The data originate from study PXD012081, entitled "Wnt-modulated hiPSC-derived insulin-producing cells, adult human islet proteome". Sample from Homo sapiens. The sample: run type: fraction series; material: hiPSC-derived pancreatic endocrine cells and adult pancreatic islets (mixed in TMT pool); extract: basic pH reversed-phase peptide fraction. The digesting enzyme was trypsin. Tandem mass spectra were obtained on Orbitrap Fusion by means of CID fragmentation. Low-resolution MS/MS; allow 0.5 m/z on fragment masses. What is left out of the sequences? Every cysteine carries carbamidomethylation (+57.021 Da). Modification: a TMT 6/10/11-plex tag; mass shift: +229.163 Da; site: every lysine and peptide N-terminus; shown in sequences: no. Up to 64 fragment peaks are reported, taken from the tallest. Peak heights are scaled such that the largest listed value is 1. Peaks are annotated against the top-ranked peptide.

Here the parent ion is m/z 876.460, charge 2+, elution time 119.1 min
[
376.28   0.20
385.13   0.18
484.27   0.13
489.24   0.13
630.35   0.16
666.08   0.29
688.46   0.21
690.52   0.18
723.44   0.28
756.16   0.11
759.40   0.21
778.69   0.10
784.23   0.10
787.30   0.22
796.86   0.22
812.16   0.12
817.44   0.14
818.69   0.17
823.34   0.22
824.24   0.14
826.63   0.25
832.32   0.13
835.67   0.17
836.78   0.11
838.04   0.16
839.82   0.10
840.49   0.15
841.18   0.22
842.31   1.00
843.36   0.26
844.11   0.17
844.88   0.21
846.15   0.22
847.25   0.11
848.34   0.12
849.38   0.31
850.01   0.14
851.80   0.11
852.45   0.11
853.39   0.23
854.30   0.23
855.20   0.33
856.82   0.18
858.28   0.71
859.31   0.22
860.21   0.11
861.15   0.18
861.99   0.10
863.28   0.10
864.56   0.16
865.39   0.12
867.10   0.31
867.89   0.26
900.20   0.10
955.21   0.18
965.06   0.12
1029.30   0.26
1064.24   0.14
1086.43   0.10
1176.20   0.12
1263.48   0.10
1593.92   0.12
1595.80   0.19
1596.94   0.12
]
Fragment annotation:
376.28  y4
688.46  b4
723.44  y7
759.40  a5
787.30  b5
852.45  y8
867.10  prec-H2O 2+
Proposed peptide: SNQEVLEFVTSGGR
Confidence in the match: strong
Molecular formula: C72[13C]4H123N20[15N]O26; Bonds covered: 5 of 13; Protein match: ALK tyrosine kinase receptor (ALK, Q9UM73); Position in protein: 1334-1347; Species: Homo sapiens; Order taken from the database: S1-E4, F8-T10, S11-R14